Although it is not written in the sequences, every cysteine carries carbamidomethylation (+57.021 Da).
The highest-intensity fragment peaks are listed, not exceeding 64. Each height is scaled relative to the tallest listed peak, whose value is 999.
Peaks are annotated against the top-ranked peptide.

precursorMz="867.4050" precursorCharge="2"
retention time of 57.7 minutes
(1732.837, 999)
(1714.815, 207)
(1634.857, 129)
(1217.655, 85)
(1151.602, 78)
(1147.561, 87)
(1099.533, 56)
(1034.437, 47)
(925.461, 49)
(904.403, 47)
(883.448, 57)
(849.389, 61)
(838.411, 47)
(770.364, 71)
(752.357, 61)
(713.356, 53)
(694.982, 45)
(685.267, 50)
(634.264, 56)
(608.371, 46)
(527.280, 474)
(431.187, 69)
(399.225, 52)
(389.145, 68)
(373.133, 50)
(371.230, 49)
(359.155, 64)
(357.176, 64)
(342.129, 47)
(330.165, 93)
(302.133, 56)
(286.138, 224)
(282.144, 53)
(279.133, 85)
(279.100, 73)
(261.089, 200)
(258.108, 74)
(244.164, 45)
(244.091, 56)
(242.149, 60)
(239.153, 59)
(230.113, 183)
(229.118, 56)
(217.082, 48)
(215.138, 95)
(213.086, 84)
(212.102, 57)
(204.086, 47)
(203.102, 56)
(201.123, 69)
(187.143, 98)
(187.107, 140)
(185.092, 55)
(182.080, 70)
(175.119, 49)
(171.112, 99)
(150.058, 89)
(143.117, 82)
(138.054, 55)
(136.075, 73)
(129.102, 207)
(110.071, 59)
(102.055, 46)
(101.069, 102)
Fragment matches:
150.058	y1 +M
279.100	y2 +E
171.112	b2 +AV
286.138	b3 +D
399.225	b4 +L
527.280	b5 +Q
770.364	b7 +DQ
883.448	b8 +I
261.089	y2-H2O
389.145	y3-H2O
752.357	b7-H2O
143.117	a2
371.230	a4
357.176	internal DLQ
359.155	internal TQE
101.069	Imm-Q
102.055	Imm-E
ID: AVDLQDQINTQTQEM
Probability: 99%
Elemental formula: C70H116N20O29S
Calculated monoisotopic mass: 1732.7938 Da
Explained intensity: 30%
Backbone bonds with an ion: 8 of 14
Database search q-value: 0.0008
Protein match: Apolipoprotein A-IV (Apoa4, P06728)
Protein's organism: Mus musculus
Neutral mass: 1732.795 Da

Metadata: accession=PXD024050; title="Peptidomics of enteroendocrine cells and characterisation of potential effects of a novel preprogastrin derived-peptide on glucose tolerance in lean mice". Sampled organism(s): Mus musculus. Protease digestion: not performed. Source instrument: Q Exactive.